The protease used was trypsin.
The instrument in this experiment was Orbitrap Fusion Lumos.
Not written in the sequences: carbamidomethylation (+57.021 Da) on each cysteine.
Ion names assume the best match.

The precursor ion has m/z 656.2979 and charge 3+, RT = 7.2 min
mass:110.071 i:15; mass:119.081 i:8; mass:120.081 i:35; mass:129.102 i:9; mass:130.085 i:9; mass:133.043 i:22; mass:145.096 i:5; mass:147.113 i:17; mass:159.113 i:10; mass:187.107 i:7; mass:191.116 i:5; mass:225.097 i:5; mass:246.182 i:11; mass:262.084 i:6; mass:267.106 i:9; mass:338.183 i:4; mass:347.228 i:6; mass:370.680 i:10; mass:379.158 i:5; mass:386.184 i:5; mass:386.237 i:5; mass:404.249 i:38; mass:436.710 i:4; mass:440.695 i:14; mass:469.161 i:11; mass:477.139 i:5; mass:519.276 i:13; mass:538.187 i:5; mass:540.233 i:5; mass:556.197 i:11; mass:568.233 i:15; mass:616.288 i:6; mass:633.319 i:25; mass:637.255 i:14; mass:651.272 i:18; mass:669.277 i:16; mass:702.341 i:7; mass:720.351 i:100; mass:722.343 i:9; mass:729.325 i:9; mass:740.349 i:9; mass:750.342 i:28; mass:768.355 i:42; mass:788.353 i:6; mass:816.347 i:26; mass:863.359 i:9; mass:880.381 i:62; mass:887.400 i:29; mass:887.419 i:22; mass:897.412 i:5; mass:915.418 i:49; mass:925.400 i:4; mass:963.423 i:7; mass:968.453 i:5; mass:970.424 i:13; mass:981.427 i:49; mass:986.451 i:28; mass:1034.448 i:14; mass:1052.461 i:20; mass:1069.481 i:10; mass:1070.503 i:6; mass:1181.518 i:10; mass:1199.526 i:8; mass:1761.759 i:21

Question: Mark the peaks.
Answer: 110.071 immonium H; 120.081 immonium F; 129.102 y1-H2O; 130.085 y1-NH3; 133.043 immonium C(cam); 147.113 y1; 159.113 a2; 187.107 b2; 225.097 int HS; 246.182 y2; 262.084 int TC; 267.106 int EH; 338.183 int HSL; 347.228 y3; 386.237 y4-H2O; 404.249 y4; 440.695 y8 2+; 477.139 int CSND; 519.276 y5; 568.233 b5; 616.288 y6-NH3; 633.319 y6; 637.255 b6-H2O; 702.341 y7-H2O; 720.351 y7; 750.342 b7-H2O; 768.355 b7; 863.359 y8-NH3; 880.381 y8; 887.419 a8; 897.412 b8-H2O; 915.418 b8; 925.400 y17-H2O 2+; 963.423 y9-H2O; 968.453 b9-H2O; 981.427 y9; 986.451 b9; 1034.448 y10-H2O; 1052.461 y10; 1069.481 b10-H2O; 1181.518 y11-H2O; 1199.526 y11

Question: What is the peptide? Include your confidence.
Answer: VSDEHSLFATCSNDGTVK (very strong)

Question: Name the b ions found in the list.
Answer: b2, b5, b7, b8 and b9.

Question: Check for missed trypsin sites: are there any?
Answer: Zero.